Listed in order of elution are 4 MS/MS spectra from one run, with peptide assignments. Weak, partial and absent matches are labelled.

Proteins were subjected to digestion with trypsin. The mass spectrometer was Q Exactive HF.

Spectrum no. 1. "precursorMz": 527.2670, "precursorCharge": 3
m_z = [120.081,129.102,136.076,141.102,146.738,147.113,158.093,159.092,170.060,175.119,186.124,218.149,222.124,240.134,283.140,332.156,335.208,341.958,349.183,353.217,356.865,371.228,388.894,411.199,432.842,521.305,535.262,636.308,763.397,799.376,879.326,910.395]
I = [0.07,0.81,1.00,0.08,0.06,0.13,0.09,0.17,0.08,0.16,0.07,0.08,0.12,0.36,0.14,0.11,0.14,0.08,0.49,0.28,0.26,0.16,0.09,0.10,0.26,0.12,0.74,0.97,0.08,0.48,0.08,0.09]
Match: EKLPANQYTWSSR [high, 98%]
Precursor error: +0.1 ppm
Identified fragments:
Imm-Y 136.08
y5 636.31
y4 535.26
y3 349.18
y6 799.38
b2-H2O 240.13
b3-H2O 353.22
Imm-W 159.09
b3 371.23
y1 175.12
int PAN 283.14
b5-H2O 521.31
y3-NH3 332.16
int PANQ 411.20
y1-NH3 158.09

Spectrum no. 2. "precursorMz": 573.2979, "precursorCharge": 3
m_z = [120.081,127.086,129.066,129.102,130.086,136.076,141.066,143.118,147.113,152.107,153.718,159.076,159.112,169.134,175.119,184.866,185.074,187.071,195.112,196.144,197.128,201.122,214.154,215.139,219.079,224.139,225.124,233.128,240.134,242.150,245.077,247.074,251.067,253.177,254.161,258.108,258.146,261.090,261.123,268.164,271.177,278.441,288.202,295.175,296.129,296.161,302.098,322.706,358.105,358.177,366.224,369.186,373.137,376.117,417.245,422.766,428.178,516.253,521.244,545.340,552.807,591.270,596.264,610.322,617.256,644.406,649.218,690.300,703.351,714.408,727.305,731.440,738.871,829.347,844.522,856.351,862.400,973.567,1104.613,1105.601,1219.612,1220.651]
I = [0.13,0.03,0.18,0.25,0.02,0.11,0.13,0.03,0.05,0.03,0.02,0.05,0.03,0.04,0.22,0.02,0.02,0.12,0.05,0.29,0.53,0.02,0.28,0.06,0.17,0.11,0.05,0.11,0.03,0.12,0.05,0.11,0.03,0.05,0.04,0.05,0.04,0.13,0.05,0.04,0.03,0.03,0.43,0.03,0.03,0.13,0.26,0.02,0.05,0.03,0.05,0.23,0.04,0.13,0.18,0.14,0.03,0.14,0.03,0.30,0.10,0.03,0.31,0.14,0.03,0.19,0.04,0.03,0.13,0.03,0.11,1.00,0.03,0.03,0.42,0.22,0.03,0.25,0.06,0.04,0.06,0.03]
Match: QLAGEDMEISVKELR [high, 99%]
Precursor error: +0.1 ppm
Identified fragments:
y6 731.44
y2 288.20
y7 844.52
b6-H2O 596.26
y4 545.34
a2 214.15
int GED 302.10
y8 973.57
y1 175.12
b8-H2O 856.35
y5 644.41
int AG 129.07
y3 417.25
int DM-CO 219.08
y7++ 422.77
y10++ 610.32
b3-NH3 296.16
int ME 261.09
int EDM 376.12
y12++ 703.35
b2 242.15
int GE 187.07
b2-H2O 224.14
b7-H2O 727.31
int DM 247.07
y9++ 552.81
y9 1104.61
int ED 245.08
y6++ 366.22
int AGE 258.11
b2-NH3 225.12
int GE-CO 159.08
int EDM-H2O 358.11
int KE 258.15
int AGED 373.14
int KE-H2O 240.13
b3-H2O 295.18
y13++ 738.87
y6-NH3 714.41
y2-NH3 271.18
y5++ 322.71
int IS 201.12

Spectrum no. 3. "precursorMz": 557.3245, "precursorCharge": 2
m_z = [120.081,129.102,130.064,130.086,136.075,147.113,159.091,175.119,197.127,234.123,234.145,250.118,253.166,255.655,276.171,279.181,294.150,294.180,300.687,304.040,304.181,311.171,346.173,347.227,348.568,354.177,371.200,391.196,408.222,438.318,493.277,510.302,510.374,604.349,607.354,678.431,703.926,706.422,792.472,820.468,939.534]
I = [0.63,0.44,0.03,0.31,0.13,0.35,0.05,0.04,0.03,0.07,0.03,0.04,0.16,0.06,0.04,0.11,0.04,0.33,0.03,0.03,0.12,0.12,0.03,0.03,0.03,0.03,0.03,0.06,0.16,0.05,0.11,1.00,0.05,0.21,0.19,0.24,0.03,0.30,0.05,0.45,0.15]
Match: KFTRAYSLK [low, 50%]
Identified fragments:
Imm-F 120.08
y7-H2O 820.47
y1-H2O 129.10
y1 147.11
y1-NH3 130.09
b5 604.35
Imm-Y 136.08
y8++ 493.28
b2 276.17
y3 347.23

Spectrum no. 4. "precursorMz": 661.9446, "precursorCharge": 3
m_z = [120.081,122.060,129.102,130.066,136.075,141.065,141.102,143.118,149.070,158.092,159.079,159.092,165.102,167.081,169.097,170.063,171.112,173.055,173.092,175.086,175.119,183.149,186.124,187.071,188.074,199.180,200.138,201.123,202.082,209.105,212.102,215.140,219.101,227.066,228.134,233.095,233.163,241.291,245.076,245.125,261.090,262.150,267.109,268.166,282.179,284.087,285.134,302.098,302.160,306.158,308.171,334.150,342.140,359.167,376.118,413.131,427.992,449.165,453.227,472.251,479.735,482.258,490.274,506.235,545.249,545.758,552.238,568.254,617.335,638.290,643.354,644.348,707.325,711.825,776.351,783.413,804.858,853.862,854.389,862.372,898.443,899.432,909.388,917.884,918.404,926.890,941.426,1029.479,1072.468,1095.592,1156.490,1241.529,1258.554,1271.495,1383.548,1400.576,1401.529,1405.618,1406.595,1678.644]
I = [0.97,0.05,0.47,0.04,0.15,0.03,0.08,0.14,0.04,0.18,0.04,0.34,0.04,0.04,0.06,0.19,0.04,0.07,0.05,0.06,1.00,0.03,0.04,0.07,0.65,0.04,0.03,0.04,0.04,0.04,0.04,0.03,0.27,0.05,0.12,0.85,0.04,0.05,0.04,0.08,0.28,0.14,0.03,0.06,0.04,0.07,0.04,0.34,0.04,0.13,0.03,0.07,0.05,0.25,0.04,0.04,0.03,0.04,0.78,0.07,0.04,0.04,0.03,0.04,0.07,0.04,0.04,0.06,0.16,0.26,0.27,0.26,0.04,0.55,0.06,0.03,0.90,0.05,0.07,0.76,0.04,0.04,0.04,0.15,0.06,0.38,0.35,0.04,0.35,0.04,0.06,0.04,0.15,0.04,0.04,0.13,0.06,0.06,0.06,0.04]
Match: MEDGEFWMSFRDFMR [high, 99%]
Precursor error: +0.3 ppm
Identified fragments:
y1 175.12
Imm-F 120.08
y12++ 804.86
a2 233.10
y3 453.23
y13++ 862.37
y10++ 711.83
y14++ 926.89
y8-NH3 1072.47
y7-NH3 941.43
Imm-W 159.09
int EDG 302.10
b2 261.09
y9++ 638.29
y1-NH3 158.09
y14-H2O++ 917.88
y9-NH3 1258.55
y2 306.16
y6-NH3 854.39
int GE 187.07
y8++ 545.25
int DG 173.06
int EDG-H2O 284.09
y11++ 776.35
y4 568.25
y10-NH3 1405.62
y13-NH3++ 853.86
int ED-H2O 227.07
y5-NH3 707.33
int ED 245.08
int DGEF 449.17
int SFRD 506.24
b3 376.12
y7++ 479.74